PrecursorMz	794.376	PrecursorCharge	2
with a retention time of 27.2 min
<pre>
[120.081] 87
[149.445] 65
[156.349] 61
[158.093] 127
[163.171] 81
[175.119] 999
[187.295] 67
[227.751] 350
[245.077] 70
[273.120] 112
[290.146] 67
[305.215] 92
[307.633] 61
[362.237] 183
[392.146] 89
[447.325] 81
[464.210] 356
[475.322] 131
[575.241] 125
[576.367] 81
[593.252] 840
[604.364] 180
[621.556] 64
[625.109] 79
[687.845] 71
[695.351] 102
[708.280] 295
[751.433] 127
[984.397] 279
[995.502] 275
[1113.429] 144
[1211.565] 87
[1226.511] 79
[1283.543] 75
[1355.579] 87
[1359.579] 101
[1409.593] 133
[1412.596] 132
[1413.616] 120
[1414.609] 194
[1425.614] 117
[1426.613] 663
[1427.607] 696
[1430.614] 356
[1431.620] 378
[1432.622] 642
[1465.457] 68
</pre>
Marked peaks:
175.119	y1
290.146	y2
464.210	y4
593.252	y5
708.280	y6
984.397	y8
1113.429	y9
1226.511	y10
362.237	b1
475.322	b2
604.364	b3
751.433	b4
995.502	b6
1211.565	b8
158.093	y1-NH3
273.120	y2-NH3
575.241	y5-H2O
447.325	a2
576.367	a3
245.077	internal-ED
392.146	internal-FED
120.081	immonium F
305.215	intact tag
Putative peptide: [TMTpro]-GIEFEDESSDR
Est. probability: 0.99
Formula: C60[13C]7H103N15[15N]2O27
Cleavages seen: 10 of 10
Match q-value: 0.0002
Source protein: Soluble lamin-associated protein of 75 kDa (FAM169A, Q9Y6X4)
Taxon: Homo sapiens
Order not fixed by the main ion series: none

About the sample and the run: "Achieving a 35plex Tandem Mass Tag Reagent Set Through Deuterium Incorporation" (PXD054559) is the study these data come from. Species sampled: Homo sapiens. Sample details: material: cells. The proteins had been digested by trypsin. Fragmented using HCD.